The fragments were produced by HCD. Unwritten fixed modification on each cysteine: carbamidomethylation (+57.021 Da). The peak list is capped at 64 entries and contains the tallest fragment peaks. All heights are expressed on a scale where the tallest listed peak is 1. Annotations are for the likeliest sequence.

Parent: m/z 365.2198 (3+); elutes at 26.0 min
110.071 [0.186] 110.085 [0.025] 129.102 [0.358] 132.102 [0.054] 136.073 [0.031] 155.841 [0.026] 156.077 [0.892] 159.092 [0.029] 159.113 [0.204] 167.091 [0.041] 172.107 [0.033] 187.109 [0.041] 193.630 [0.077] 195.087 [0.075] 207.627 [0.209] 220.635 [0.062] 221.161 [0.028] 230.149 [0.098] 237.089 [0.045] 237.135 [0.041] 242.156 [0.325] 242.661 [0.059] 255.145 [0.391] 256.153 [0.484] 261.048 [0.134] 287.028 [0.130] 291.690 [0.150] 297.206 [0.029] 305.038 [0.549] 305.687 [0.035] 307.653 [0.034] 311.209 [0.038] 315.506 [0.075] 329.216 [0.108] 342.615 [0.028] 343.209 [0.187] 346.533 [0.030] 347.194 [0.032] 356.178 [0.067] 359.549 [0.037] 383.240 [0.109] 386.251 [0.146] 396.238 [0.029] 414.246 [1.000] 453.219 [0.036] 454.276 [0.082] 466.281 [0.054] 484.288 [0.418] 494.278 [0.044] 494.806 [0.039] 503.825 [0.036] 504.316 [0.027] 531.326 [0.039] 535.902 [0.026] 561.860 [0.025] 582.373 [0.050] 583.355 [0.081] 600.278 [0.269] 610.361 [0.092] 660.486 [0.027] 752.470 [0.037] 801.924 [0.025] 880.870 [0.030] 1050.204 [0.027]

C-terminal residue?
That is histidine (H).

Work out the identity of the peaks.
110.07  immonium H
156.08  y_1+
159.11  a_2+
172.11  b_3++
187.11  b_2+
207.63  b_4++
230.15  internal TK
237.14  y_2-H2O+
255.15  y_2+
256.15  b_5++
305.69  b_6++
311.21  internal VTK-H2O
329.22  internal VTK
343.21  b_3+
359.55  prec-NH3+++
383.24  y_3+
386.25  a_4+
396.24  b_4-H2O+
414.25  b_4+
454.28  y_8++
466.28  y_4-H2O+
484.29  y_4+
494.81  y_9-H2O++
582.37  a_6+
583.36  y_5+
610.36  b_6+

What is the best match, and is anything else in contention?
SVRAPVTKVH (prob. 0.99)

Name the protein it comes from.
PDZ and LIM domain protein 3 (PDLIM3, Q53GG5), residues 273 to 282.